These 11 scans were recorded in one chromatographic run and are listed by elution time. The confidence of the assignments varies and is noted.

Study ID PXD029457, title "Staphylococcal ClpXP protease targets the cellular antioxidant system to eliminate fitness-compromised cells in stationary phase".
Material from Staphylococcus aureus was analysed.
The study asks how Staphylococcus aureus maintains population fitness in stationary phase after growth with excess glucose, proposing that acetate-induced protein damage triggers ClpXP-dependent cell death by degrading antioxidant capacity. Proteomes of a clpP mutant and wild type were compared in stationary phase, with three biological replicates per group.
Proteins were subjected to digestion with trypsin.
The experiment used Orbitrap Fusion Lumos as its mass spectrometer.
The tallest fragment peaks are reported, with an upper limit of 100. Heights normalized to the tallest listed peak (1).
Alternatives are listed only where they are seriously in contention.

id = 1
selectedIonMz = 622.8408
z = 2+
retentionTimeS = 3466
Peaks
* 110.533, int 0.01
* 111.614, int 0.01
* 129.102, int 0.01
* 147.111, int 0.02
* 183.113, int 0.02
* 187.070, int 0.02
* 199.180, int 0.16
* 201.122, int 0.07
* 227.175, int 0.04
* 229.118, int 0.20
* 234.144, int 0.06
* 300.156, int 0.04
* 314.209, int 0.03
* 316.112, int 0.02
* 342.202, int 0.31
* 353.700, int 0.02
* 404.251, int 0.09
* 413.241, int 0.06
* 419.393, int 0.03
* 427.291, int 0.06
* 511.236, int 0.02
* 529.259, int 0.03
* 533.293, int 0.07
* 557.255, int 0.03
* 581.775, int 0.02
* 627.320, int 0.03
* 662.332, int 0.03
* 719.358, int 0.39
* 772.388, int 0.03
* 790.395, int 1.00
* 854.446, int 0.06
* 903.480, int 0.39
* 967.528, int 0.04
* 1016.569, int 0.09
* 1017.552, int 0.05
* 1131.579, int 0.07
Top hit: LDLIAGEEGLSK
Conf.: 99%
Elemental formula: C54H93N13O20
Bonds covered: 10 of 11
Protein's organism: Staphylococcus aureus
Assigned peaks: 129.102 y_1-H2O, 147.111 y_1, 187.070 internal GE, 199.180 internal LI-CO, 201.122 a_2, 227.175 internal LI, 229.118 b_2, 234.144 y_2, 300.156 internal EGL, 314.209 a_3, 316.112 internal GEE, 342.202 b_3, 404.251 y_4, 413.241 internal DLIA, 533.293 y_5, 662.332 y_6, 719.358 y_7, 772.388 y_8-H2O, 790.395 y_8, 903.480 y_9, 1016.569 y_10, 1131.579 y_11

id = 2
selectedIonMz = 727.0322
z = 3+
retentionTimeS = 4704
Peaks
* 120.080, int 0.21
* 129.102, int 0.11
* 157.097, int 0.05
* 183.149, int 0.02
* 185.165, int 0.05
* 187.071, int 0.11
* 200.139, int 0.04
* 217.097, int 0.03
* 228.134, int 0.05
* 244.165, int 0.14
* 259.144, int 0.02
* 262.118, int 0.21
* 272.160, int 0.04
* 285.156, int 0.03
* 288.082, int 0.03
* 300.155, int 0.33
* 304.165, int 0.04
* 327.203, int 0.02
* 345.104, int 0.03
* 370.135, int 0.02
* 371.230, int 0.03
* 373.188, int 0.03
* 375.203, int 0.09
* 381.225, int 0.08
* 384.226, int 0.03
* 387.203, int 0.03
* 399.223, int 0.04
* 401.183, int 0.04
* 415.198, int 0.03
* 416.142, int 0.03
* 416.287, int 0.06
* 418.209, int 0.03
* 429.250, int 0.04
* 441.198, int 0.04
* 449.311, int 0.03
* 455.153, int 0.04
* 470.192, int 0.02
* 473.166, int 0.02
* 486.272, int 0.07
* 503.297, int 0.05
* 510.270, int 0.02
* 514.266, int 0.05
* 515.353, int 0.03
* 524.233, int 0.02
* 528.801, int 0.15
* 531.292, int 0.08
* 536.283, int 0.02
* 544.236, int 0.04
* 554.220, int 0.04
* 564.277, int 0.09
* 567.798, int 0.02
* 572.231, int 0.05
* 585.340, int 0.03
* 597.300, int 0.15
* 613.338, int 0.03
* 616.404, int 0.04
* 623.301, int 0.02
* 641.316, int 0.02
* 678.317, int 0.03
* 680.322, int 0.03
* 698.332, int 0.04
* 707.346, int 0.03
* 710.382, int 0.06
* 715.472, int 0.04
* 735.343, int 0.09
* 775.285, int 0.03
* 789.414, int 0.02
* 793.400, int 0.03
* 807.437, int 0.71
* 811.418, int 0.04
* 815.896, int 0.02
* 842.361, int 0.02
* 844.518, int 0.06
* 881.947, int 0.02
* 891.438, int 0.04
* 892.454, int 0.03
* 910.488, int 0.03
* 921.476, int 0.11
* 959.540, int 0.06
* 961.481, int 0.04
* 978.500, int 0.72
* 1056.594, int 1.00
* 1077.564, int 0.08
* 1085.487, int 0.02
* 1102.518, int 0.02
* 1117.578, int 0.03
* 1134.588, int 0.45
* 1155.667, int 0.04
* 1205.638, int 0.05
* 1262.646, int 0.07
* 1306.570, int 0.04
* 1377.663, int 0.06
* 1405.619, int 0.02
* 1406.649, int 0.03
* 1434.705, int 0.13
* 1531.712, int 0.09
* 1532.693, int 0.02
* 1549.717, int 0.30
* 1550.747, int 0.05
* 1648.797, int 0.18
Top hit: GVFNLVN[Deamidated]GDGAGVGNPLSEHPK
Conf.: 99%
Elemental formula: C95H147N27O32
Bonds covered: 19 of 21
Protein's organism: Staphylococcus aureus
Assigned peaks: 120.080 imm(F), 129.102 a_2, 157.097 b_2, 200.139 internal NL-CO, 228.134 internal NL, 244.165 y_2, 262.118 internal FN, 285.156 internal GAGV, 288.082 internal N[Deamidated]GD, 304.165 b_3, 327.203 internal NLV, 345.104 internal N[Deamidated]GDG, 375.203 internal FNL, 381.225 y_3, 401.183 b_4-NH3, 418.209 b_4, 503.297 a_5, 510.270 y_4, 514.266 b_5-NH3, 531.292 b_5, 564.277 internal PLSEH, 567.798 y_11++, 597.300 y_5, 613.338 b_6-NH3, 710.382 y_6, 807.437 y_7, 815.896 y_17-H2O++, 921.476 y_8, 961.481 y_9-NH3, 978.500 y_9, 1077.564 y_10, 1085.487 b_12-NH3, 1102.518 b_12, 1134.588 y_11, 1205.638 y_12, 1262.646 y_13, 1377.663 y_14, 1434.705 y_15, 1531.712 y_16-H2O, 1532.693 y_16-NH3, 1549.717 y_16, 1648.797 y_17

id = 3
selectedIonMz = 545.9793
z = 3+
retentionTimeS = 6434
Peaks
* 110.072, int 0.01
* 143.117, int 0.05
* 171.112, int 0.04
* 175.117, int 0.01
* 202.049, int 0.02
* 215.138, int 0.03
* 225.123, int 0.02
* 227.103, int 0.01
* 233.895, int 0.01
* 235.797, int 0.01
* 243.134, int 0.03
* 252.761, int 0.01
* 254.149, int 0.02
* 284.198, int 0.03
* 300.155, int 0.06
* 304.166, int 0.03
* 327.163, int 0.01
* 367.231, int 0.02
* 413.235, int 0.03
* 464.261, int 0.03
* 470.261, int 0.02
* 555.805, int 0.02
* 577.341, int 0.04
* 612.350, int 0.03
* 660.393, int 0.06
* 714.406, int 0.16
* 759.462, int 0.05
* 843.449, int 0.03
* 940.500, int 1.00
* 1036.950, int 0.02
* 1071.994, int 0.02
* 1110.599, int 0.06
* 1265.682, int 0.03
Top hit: LGIELGIPEHLVW[Trp->Kynurenin]R
Conf.: 85%
Elemental formula: C76H122N20O20
Bonds covered: 10 of 13
Protein's organism: Staphylococcus aureus
Assigned peaks: 110.072 imm(H), 143.117 a_2, 171.112 b_2, 175.117 y_1, 215.138 internal IE-CO, 225.123 internal IE-H2O, 227.103 internal PE, 243.134 internal IE, 284.198 b_3, 300.155 internal GIE, 413.235 b_4, 464.261 y_3, 555.805 y_9++, 577.341 y_4, 612.350 y_10++, 714.406 y_5, 843.449 y_6, 940.500 y_7, 1110.599 y_9

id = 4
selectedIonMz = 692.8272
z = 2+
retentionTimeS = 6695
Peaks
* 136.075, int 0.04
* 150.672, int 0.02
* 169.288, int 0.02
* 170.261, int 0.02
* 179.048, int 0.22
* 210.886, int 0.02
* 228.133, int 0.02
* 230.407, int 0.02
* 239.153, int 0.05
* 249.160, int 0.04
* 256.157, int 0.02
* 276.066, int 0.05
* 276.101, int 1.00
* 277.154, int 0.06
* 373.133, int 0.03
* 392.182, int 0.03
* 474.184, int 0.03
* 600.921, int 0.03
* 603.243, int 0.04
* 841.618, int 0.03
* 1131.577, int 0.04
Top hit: LYIDEQTFVPC[Carbamidomethyl]
Conf.: 60%
Assigned peaks: 136.075 imm(Y), 179.048 y_1, 249.160 a_2, 276.101 y_2, 277.154 b_2, 373.133 internal DEQ, 392.182 internal YID, 474.184 internal DEQT

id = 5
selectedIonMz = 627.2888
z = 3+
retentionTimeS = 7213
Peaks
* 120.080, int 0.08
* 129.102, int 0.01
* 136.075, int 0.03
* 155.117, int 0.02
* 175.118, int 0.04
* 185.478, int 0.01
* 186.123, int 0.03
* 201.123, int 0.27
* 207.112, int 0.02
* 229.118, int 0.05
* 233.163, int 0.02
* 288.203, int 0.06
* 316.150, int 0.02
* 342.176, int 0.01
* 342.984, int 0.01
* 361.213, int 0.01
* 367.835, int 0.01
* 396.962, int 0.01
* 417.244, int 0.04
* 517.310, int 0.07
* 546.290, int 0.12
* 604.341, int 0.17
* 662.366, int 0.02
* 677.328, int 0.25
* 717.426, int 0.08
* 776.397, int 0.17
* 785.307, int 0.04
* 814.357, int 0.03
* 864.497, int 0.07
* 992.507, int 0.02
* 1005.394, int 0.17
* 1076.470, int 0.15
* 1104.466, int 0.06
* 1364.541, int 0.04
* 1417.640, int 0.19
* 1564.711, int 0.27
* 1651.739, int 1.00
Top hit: DLSFGENYGVVMEELR and a sodium ion in place of a proton (+21.982 Da), position not fixed by the fragments
Conf.: 90%
Protein's organism: Staphylococcus aureus
Assigned peaks: 120.080 imm(F), 136.075 imm(Y), 175.118 y_1, 201.123 a_2, 229.118 b_2, 288.203 y_2, 316.150 b_3, 417.244 y_3, 546.290 y_4, 677.328 y_5, 776.397 y_6, 785.307 b_7, 1005.394 b_9, 1076.470 a_10, 1104.466 b_10, 1417.640 y_12, 1564.711 y_13, 1651.739 y_14

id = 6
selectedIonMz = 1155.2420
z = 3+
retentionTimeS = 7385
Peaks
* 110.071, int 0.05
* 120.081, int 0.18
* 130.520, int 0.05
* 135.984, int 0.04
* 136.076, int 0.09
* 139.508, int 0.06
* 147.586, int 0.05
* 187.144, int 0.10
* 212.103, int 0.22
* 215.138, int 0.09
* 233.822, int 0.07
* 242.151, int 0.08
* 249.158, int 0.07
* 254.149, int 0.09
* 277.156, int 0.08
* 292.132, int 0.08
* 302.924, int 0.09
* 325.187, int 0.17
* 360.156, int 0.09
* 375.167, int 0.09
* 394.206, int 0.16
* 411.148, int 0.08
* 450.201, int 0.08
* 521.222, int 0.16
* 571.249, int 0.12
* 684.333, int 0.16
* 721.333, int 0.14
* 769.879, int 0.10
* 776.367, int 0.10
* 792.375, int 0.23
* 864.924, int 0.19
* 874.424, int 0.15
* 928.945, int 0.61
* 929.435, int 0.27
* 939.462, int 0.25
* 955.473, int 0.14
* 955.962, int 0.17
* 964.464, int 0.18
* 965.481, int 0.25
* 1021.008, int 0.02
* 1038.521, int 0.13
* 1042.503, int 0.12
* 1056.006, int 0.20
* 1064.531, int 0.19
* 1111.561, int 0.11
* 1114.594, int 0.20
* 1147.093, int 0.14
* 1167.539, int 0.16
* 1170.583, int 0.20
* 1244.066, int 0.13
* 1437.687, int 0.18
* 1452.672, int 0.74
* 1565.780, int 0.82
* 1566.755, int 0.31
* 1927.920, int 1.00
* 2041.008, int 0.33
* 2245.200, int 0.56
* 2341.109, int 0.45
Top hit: YLISSHTHPTADEIYQALSPDFPNISVATIY
Conf.: 90%
Elemental formula: C159H235N37O50
Bonds covered: 10 of 30
Protein's organism: Staphylococcus aureus
Cleavage: one end was not made by the enzyme
Assigned peaks: 110.071 imm(H), 120.081 imm(F), 136.076 imm(Y), 187.144 internal TI-CO, 212.103 internal PN, 215.138 internal TI, 249.158 a_2, 277.156 b_2, 292.132 internal YQ, 325.187 internal PNI, 360.156 internal PDF, 521.222 internal DEIY, 571.249 internal PDFPN, 684.333 internal PDFPNI, 864.924 b_15++, 928.945 b_16++, 939.462 b_8, 955.473 b_17-H2O++, 955.962 b_17-NH3++, 964.464 b_17++, 1021.008 b_18++, 1056.006 b_19-NH3++, 1064.531 b_19++, 1170.583 b_21++, 1452.672 b_13, 1565.780 b_14, 1927.920 b_17, 2041.008 b_18

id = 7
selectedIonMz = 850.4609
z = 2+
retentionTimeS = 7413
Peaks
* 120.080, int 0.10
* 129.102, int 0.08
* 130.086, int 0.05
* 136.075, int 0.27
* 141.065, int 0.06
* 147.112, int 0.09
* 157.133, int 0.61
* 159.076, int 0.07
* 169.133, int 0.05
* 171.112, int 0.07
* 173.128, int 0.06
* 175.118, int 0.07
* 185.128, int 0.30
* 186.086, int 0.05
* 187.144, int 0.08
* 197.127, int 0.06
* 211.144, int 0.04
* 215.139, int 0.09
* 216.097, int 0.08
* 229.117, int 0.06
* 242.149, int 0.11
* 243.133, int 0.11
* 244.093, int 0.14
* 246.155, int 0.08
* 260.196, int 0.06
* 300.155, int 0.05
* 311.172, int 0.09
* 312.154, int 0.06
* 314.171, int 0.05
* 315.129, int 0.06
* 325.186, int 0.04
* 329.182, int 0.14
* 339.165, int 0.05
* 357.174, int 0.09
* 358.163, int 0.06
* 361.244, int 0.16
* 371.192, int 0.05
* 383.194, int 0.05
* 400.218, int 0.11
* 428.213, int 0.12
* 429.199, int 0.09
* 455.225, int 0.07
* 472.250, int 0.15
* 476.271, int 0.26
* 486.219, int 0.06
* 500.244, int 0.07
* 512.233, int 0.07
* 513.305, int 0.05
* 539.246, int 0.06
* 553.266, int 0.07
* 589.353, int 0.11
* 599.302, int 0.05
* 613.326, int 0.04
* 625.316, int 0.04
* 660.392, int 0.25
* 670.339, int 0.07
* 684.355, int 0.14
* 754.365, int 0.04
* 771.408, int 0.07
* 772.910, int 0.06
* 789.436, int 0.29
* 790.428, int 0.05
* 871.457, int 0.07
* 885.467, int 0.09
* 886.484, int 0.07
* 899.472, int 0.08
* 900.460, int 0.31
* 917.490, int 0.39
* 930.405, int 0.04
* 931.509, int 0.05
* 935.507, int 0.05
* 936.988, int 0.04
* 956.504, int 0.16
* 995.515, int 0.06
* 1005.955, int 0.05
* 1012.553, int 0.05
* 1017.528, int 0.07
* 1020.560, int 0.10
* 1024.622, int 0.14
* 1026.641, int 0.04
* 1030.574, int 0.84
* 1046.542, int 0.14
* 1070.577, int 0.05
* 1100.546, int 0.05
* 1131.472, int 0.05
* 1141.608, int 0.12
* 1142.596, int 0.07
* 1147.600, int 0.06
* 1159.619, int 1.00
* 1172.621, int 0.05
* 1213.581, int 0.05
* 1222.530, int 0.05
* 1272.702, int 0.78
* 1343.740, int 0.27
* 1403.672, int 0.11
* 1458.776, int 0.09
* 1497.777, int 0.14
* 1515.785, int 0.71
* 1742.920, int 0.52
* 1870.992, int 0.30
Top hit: AIGN[Deamidated]ALELQEAIDTLK
Conf.: 99%
Elemental formula: C74H126N18O27
Bonds covered: 14 of 15
Protein's organism: Staphylococcus aureus
Assigned peaks: 129.102 y_1-H2O, 130.086 y_1-NH3, 147.112 y_1, 157.133 a_2, 171.112 internal IG, 185.128 b_2, 187.144 internal TL-CO, 197.127 internal TL-H2O, 215.139 internal TL, 229.117 internal ID, 242.149 b_3, 243.133 internal LE, 244.093 internal GN[Deamidated]A, 260.196 y_2, 300.155 internal N[Deamidated]AL, 314.171 internal ALE, 329.182 a_4, 339.165 b_4-H2O, 357.174 b_4, 361.244 y_3, 371.192 internal ELQ, 400.218 a_5, 428.213 b_5, 429.199 internal N[Deamidated]ALE, 476.271 y_4, 589.353 y_5, 660.392 y_6, 670.339 b_7, 789.436 y_7, 900.460 y_8-NH3, 917.490 y_8, 1030.574 y_9, 1141.608 y_10-H2O, 1142.596 y_10-NH3, 1159.619 y_10, 1272.702 y_11, 1343.740 y_12, 1458.776 y_13, 1497.777 y_14-H2O, 1515.785 y_14

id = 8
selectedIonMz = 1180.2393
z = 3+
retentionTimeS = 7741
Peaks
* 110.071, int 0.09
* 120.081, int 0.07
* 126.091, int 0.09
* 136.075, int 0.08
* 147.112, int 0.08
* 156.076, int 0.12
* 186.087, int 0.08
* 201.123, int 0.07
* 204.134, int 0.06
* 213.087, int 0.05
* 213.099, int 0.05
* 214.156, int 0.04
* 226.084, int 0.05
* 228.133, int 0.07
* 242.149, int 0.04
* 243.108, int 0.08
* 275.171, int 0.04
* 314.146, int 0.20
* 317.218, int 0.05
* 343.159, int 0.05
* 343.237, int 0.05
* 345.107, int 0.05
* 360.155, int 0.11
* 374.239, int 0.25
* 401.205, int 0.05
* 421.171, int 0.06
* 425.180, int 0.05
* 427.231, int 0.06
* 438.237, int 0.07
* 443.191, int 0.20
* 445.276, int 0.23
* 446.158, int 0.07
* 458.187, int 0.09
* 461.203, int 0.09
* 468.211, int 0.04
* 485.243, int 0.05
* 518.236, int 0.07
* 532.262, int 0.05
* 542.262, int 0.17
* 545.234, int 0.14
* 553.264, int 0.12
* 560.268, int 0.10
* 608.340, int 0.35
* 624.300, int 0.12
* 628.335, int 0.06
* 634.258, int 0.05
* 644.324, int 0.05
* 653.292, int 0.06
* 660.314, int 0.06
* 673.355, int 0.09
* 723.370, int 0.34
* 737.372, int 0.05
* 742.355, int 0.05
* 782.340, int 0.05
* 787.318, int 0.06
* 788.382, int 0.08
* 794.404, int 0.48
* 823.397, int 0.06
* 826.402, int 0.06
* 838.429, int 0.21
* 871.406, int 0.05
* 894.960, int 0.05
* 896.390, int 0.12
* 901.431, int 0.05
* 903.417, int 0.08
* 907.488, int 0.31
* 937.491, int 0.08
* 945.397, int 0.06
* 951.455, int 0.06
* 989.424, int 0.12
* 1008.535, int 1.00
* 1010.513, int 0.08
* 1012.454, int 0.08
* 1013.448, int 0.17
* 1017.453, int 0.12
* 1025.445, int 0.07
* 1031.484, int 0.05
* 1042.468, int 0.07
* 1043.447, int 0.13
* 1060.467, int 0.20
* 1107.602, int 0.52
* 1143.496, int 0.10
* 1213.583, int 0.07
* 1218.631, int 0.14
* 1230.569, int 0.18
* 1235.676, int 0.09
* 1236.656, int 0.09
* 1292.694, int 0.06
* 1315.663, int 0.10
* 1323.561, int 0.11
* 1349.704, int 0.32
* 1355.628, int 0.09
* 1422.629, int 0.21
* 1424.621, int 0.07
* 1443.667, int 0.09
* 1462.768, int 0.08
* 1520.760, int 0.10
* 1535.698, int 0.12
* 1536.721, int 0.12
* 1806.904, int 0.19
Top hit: GQQINEGDFAPDFTVLDNDLNQVTLADYAGK[Acetyl]K
Conf.: 90%
Elemental formula: C155H236N40O55
Bonds covered: 16 of 31
Protein's organism: Staphylococcus aureus
Assigned peaks: 120.081 imm(F), 126.091 imm(K(ac)-NH3), 136.075 imm(Y), 147.112 y_1, 186.087 b_2, 201.123 internal TV, 213.087 internal PD, 214.156 internal QI-CO, 228.133 internal IN, 242.149 internal QI, 243.108 internal NQ, 314.146 b_3, 317.218 y_2, 343.159 internal LDN, 360.155 internal PDF, 374.239 y_3, 401.205 internal TLAD, 421.171 internal ADYA, 427.231 b_4, 445.276 y_4, 458.187 internal LDND, 461.203 internal PDFT, 560.268 internal PDFTV, 608.340 y_5, 653.292 b_6-NH3, 673.355 internal PDFTVL, 723.370 y_6, 794.404 y_7, 907.488 y_8, 989.424 b_9, 1008.535 y_9, 1043.447 b_10-NH3, 1060.467 b_10, 1107.602 y_10, 1218.631 y_11-NH3, 1349.704 y_12

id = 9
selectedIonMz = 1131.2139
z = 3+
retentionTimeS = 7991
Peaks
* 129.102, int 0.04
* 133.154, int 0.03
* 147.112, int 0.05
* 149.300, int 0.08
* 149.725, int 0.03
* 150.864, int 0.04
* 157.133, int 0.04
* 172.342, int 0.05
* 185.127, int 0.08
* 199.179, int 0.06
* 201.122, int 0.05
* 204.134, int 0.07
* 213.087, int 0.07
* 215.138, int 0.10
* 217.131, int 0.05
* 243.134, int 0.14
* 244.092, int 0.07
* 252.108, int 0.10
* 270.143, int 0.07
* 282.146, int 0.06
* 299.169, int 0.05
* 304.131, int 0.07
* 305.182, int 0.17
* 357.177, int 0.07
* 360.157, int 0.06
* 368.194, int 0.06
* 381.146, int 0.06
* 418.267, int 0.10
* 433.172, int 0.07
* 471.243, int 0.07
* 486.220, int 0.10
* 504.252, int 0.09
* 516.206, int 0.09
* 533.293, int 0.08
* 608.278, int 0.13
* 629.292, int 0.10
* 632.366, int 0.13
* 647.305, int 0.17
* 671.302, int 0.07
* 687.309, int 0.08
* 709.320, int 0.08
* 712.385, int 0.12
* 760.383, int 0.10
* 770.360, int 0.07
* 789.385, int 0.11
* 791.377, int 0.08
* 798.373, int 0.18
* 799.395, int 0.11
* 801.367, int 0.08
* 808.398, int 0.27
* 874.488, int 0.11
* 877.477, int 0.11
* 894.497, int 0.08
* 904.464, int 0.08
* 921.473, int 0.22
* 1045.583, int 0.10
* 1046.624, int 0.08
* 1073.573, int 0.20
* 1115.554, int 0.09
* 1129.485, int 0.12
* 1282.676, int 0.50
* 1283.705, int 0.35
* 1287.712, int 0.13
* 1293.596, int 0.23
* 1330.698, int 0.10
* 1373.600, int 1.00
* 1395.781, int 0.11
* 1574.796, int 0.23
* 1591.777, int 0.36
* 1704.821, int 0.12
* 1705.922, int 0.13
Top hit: ELIDQLFQTTTDNVSISIPFDTDYGW[Dioxidation]NVK
Conf.: 30%
Assigned peaks: 129.102 y_1-H2O, 147.112 y_1, 215.138 a_2, 243.134 b_2, 357.177 internal IDQ, 360.157 internal PFD, 471.243 b_4, 687.309 y_11++, 712.385 b_6, 798.373 y_6, 1129.485 y_9, 1373.600 y_11

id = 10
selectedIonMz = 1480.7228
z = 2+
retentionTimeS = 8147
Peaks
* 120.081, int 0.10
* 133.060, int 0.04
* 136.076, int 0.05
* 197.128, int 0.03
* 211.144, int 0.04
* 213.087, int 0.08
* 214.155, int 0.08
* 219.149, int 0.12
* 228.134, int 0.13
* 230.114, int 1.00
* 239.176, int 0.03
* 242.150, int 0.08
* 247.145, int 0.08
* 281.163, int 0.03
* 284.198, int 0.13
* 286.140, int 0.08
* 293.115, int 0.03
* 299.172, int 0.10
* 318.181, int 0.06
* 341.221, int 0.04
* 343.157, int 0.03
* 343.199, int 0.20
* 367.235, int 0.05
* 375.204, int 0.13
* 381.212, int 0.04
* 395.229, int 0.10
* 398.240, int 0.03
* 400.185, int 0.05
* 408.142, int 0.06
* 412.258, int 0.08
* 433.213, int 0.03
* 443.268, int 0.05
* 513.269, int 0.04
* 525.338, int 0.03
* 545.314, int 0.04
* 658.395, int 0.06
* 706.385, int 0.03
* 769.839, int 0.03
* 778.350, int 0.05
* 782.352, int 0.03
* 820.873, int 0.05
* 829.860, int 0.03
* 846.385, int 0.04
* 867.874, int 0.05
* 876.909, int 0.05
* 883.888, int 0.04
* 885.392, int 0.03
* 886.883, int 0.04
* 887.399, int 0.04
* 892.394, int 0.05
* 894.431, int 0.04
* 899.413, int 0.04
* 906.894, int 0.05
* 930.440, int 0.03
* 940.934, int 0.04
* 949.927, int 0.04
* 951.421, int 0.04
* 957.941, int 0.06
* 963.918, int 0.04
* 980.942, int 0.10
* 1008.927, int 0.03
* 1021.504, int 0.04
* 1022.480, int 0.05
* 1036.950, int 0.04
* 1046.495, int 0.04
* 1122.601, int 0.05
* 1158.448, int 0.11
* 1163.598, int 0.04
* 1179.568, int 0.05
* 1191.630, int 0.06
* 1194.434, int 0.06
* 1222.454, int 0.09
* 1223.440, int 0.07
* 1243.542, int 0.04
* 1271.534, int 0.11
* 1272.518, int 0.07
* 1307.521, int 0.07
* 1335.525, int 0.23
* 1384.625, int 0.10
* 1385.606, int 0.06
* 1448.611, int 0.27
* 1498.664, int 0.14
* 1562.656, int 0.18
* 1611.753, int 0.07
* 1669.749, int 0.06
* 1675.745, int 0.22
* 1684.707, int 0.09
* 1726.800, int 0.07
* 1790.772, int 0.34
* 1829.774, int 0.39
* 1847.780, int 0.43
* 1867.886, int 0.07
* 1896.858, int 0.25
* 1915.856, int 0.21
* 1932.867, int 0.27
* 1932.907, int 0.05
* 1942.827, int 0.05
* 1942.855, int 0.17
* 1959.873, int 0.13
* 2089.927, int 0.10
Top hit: YEDM[Oxidation]NTGEEHLLNLDGIFVQIGLLPN
Conf.: 98%
Elemental formula: C131H202N32O44S
Bonds covered: 13 of 25
Cleavage: one end was not made by the enzyme
Assigned peaks: 120.081 imm(F), 133.060 y_1, 136.076 imm(Y), 211.144 internal LP, 213.087 y_2-NH3, 214.155 internal QI-CO, 219.149 internal FV-CO, 228.134 internal LN, 230.114 y_2, 242.150 internal QI, 247.145 internal FV, 284.198 internal IGL, 286.140 internal LDG, 293.115 b_2, 299.172 internal QIG, 318.181 internal GIF, 341.221 internal LLN, 343.199 y_3, 375.204 internal FVQ, 398.240 internal VQIG, 400.185 internal NLDG, 408.142 b_3, 412.258 internal QIGL, 433.213 internal DGIF, 829.860 b_14-NH3++, 886.883 b_15-H2O++, 980.942 b_17++, 1158.448 b_10-CH4SO, 1222.454 b_10, 1271.534 b_11-CH4SO, 1307.521 a_11, 1335.525 b_11, 1448.611 b_12, 1498.664 b_13-CH4SO, 1562.656 b_13, 1675.745 b_14, 1790.772 b_15, 1829.774 b_16-H2O, 1847.780 b_16, 1942.855 b_17-H2O, 2089.927 b_18-H2O

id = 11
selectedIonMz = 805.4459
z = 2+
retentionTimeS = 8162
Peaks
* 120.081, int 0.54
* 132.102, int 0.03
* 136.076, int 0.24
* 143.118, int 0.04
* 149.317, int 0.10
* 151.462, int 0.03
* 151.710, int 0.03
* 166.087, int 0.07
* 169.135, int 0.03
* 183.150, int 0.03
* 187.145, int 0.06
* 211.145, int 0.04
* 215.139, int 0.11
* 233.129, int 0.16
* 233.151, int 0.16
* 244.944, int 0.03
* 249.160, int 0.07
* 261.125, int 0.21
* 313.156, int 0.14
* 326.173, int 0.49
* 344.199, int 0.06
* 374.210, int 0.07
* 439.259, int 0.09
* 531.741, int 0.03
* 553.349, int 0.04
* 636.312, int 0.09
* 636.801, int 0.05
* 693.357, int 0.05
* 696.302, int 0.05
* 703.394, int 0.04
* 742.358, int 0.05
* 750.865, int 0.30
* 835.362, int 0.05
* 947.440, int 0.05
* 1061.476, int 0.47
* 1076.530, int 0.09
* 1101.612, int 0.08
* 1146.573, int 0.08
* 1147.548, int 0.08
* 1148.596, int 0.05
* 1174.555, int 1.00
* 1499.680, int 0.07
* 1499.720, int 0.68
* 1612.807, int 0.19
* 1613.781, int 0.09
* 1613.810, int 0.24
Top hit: LTFLNNVGLEYLTL
Conf.: 65%
Assigned peaks: 120.081 imm(F), 132.102 y_1, 136.076 imm(Y), 187.145 a_2, 215.139 b_2, 233.151 y_2, 344.199 b_3-H2O, 1101.612 b_10